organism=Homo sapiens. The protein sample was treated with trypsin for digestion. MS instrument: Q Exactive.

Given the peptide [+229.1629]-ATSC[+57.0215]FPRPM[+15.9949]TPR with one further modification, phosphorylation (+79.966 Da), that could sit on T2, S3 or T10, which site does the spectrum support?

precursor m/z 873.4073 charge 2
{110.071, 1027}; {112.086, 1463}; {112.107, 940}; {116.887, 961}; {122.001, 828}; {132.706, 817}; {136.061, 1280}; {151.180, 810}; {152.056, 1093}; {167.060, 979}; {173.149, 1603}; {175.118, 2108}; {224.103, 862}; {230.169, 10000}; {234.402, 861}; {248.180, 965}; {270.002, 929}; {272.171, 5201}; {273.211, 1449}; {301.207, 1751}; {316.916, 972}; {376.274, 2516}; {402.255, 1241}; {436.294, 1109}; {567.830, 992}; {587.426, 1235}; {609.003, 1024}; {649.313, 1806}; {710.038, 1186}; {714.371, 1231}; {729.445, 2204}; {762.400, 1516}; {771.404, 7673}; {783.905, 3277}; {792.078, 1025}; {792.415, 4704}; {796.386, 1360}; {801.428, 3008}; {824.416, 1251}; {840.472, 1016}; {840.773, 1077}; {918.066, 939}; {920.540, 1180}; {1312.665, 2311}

T10 carries the modification: [+229.1629]-ATSC[+57.0215]FPRPM[+15.9949]T[+79.9663]PR. The observation of b(4) at 649.313 and b(5) at 796.386 is consistent with T10 and inconsistent with S3. Ion evidence (b(2) at 402.255, b(4) at 649.313 and b(5) at 796.386) fits T10, not T2.

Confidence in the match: confident
Annotation: 112.09 = imm R-NH3, 175.12 = y(1), 230.17 = intact tag, 272.17 = y(2), 273.21 = a(1), 301.21 = b(1), 402.26 = b(2), 649.31 = b(4), 796.39 = b(5), 824.42 = precursor-H3PO4++